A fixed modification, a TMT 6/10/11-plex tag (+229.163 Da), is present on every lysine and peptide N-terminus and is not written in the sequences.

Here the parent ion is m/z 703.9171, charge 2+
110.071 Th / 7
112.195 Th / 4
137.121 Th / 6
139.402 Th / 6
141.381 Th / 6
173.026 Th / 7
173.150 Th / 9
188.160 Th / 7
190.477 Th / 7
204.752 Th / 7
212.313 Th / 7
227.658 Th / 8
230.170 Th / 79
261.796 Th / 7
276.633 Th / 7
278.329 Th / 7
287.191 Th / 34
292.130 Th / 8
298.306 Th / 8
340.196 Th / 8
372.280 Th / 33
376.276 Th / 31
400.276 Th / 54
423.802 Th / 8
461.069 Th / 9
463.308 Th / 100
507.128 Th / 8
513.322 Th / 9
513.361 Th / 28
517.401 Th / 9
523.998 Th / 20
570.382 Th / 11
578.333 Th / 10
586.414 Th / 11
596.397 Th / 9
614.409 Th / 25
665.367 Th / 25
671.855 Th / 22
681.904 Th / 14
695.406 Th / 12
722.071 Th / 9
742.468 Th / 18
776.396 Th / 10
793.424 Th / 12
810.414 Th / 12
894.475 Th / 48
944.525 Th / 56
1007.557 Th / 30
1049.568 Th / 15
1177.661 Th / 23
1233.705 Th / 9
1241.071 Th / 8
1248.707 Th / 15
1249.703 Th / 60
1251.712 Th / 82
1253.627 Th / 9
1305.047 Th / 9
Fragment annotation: 376.276 [y1 +K], 463.308 [y2 +S], 578.333 [y3 +D], 665.367 [y4 +S], 793.424 [y5 +Q], 894.475 [y6 +T], 1007.557 [y7 +L], 287.191 [b1 +G], 400.276 [b2 +L], 513.361 [b3 +L], 614.409 [b4 +T], 742.468 [b5 +Q], 944.525 [b7 +SD], 776.396 [y5-NH3], 596.397 [b4-H2O], 372.280 [a2], 586.414 [a4], 695.406 [precursor-NH3 2+], 230.170 [tag ion]
Candidates: {"GLLTQSDSK": "firm, 99%"}
Modified residues: only the fixed ones | Elemental formula: C55[13C]8H109N13[15N]2O20 | Error: +1.0 ppm | Matched intensity: 56% | Bond coverage: 8 of 8 | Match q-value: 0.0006 | Neutral mass: 1405.820 Da | Termini: one end was not made by the enzyme

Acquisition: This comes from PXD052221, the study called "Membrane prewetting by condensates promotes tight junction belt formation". Biological source: Canis lupus familiaris. Sample details: strain: MDCK-II. Enzyme used for proteolysis: trypsin. Acquisition instrument: Orbitrap Fusion Lumos.